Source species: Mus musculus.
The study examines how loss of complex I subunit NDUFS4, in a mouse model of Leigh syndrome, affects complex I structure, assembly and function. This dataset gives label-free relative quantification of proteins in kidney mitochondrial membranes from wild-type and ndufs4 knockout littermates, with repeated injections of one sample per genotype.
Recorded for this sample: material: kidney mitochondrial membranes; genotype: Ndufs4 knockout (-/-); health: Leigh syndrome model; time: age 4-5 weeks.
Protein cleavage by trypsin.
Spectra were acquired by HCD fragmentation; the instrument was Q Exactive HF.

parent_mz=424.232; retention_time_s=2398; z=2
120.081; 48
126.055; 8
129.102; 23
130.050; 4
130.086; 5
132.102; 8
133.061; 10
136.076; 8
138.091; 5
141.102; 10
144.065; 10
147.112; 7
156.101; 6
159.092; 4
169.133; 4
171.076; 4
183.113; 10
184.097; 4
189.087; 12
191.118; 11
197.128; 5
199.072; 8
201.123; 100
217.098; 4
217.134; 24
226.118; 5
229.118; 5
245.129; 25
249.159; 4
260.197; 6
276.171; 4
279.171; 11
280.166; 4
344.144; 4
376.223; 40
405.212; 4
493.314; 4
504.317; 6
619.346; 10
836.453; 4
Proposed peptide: DLDKPFL, 0.95
Explained intensity: 59%
Species: Mus musculus
Precursor neutral mass: 846.449 Da
Annotated peaks: 120.081: imm F, 132.102: y1, 201.123: a2, 217.134: int. PF-CO, 229.118: b2, 245.129: int. PF, 279.171: y2, 344.144: b3, 376.223: y3, 504.317: y4, 619.346: y5